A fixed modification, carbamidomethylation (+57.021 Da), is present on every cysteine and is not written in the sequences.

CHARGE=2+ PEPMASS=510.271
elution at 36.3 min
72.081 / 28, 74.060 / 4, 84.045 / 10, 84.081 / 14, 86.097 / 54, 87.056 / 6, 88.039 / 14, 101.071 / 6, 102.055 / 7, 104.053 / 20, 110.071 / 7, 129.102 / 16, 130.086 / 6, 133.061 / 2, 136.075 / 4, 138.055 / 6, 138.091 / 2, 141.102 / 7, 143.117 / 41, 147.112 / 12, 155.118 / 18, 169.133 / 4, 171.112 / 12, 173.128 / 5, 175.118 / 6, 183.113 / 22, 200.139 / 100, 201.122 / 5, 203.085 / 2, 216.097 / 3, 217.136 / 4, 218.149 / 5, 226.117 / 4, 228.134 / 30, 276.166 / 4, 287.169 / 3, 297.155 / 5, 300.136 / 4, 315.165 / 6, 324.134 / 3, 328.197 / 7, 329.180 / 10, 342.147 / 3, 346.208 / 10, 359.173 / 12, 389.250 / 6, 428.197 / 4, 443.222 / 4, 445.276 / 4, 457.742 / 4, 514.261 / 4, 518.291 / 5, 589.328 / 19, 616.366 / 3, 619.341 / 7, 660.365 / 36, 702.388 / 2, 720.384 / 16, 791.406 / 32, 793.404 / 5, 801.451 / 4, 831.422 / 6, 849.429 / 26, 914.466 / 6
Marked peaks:
  175.12 y1 +R
  276.17 y2 +T
  389.25 y3 +L
  518.29 y4 +E
  619.34 y5 +T
  720.38 y6 +T
  849.43 y7 +E
  171.11 b2 +AV
  831.42 y7-H2O
  143.12 a2
  72.08 immonium V
  74.06 immonium T
  84.05 immonium E-H2O
  86.10 immonium L/I
  102.06 immonium E
Sequences that fit:
1. AVETTELTR	99%
Modified residues: none | Theoretical neutral mass: 1018.5295 Da | Protein match: Ubiquitin carboxyl-terminal hydrolase (MEDL_15485, A0A8S3R1I7) | Residues: 222-230 | Species: Mytilus edulis | Observed mass: 1018.527 Da | Stretches of unproven order: A1-V2
Probably mixed in: NLMAGSVQAK, 2+, precursor 509.77. Ions: y1 147.11, y2 218.15, b2 228.13, y3 346.21, b3 359.17, y4 445.28, y6 589.33, y7 660.37, y8 791.41

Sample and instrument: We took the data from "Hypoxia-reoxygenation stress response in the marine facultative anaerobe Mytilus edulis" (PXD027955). Species sampled: Mytilus edulis. Sample details: material: digestive gland mitochondria; extract: phosphoprotein enrichment; treatment: normoxic control. Proteins were subjected to digestion with trypsin. The mass spectrometer used for acquisition was Q Exactive.